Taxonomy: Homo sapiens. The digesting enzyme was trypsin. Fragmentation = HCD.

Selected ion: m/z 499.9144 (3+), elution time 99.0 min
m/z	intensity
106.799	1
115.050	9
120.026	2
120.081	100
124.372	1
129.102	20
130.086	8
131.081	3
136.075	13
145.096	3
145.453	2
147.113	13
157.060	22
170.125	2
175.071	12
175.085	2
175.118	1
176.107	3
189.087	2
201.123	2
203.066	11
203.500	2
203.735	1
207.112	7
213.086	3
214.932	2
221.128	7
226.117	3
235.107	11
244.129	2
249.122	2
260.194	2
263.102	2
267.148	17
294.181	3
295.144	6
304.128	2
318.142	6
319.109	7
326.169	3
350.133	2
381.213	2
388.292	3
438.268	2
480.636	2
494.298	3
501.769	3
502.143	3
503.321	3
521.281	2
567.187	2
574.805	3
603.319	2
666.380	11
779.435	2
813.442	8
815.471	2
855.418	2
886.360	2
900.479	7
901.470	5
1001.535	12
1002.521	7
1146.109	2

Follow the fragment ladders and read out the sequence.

At charge 3+, a precursor m/z of 499.9144 gives a neutral mass of 1496.721 Da.

In the y series, reading runs from the C-terminus and begins at water plus a proton (19.018):
y1 147.113: +128.095 = K
y2 260.194: +113.081 = L/I
y3 388.292: +128.098 = K
y4 503.321: +115.029 = D
y5 666.380: +163.059 = Y
y6 813.442: +147.062 = F
y7 900.479: +87.037 = S
y8 1001.535: +101.056 = T
What remains between the final y ion and the whole peptide (MH+)? 496.19 = a gap of unknown composition

b series, N-terminal residue first, counted from a proton (1.007):
b2 203.066: +202.059 = a gap that may be A + M, or D + S (this step gives no order)
b3 350.133: +147.067 = F

Between the cleavages of b 350.133 and y 1001.535, by the precursor mass: 147.07 = F

Reading, N- to C-terminus: <202.059>FFTSFYDKLK (unresolved stretches are given as masses). Each L may be isoleucine.

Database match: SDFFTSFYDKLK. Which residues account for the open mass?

202.059: SD, 202.059 by calculation
The whole peptide comes to 1496.719 Da, against 1496.721 measured.

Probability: 0.99
Peaks accounted for: imm(F) 120.081, y1-H2O 129.102, y1-NH3 130.086, imm(Y) 136.075, y1 147.113, a2 175.071, int. TS 189.087, b2 203.066, int. SF-CO 207.112, int. FT-CO 221.128, int. SF 235.107, int. DK 244.129, int. FT 249.122, y2 260.194, int. DF 263.102, int. FF-CO 267.148, int. FF 295.144, b3 350.133, y3 388.292, y4 503.321, y9^2+ 574.805, y5 666.380, y6 813.442, y7 900.479, y8 1001.535